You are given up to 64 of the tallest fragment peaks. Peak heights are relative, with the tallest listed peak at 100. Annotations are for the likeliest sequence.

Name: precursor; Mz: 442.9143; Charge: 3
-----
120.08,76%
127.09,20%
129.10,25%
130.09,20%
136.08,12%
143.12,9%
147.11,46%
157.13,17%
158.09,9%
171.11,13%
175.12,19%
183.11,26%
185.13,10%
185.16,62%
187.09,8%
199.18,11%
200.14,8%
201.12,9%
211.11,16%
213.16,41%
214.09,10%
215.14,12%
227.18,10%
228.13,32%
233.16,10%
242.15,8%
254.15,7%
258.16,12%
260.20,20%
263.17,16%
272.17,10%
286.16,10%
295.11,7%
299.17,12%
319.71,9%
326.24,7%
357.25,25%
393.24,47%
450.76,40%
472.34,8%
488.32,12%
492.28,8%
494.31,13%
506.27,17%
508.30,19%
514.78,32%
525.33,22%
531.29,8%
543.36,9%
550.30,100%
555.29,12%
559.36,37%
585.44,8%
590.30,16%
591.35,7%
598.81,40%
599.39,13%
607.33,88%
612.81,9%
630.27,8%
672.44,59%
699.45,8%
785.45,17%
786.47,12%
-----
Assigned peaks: {"120.08": "imm. F", "158.09": "y1-NH3", "175.12": "y1", "200.14": "a2", "211.11": "b2-NH3", "228.13": "b2", "263.17": "y4^2", "272.17": "y2", "299.17": "b3", "319.71": "y5^2", "393.24": "y6^2", "450.76": "y7^2", "506.27": "y8-NH3^2", "508.30": "y4-NH3", "514.78": "y8^2", "525.33": "y4", "550.30": "y9^2", "598.81": "y10-NH3^2", "607.33": "y10^2"}
Assignment: LNAQDFIPRPR
Assignment confidence: very strong
Alternatives: none
Formula: C59H95N19O16
Cleavages seen: 9 of 10
Protein match: Uncharacterized protein (PSYICH_LOCUS6839, A0A9P0CX45)
Protein's organism: Psylliodes chrysocephalus
Measured neutral mass: 1325.721 Da

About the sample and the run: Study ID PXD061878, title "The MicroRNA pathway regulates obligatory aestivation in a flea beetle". Taxon: Psylliodes chrysocephalus. The sample: material: whole body, adult females (pool of 4). Proteolytic enzyme: trypsin. Instrument: Q Exactive, HCD.